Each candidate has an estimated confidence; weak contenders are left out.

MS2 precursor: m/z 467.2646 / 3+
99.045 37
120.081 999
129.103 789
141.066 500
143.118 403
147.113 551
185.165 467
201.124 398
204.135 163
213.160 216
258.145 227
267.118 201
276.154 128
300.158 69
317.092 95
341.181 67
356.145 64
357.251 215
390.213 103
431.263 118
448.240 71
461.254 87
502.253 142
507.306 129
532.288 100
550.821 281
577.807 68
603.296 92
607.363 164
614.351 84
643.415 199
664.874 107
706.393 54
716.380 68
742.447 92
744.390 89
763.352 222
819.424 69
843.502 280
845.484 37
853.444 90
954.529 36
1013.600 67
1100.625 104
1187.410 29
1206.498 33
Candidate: ADLSGITKEQPLK 0.99
Modifications: none
Matched intensity: 37%
Bonds covered: 9 of 12
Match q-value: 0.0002
Protein match: Alpha-1-antiproteinase (SERPINA1, P34955)
Species: Bos taurus
Observed mass: 1398.772 Da
Order taken from the database: G5-I6, E9-Q10, P11-L12
Annotated peaks: 129.103: y1-H2O | 147.113: y1 | 258.145: LSG internal | 300.158: b3 | 357.251: y3 | 507.306: y9(2+) | 550.821: y10(2+) | 607.363: y11(2+) | 614.351: y5 | 664.874: y12(2+) | 742.447: y6 | 843.502: y7 | 1013.600: y9 | 1100.625: y10

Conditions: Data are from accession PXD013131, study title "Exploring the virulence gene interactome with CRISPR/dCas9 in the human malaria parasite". The sample was prepared from Plasmodium falciparum 3D7. Conditions of this sample: strain: 3D7. The proteins were cleaved with trypsin. Peptides were fragmented with HCD and the spectra were recorded on Q Exactive HF-X.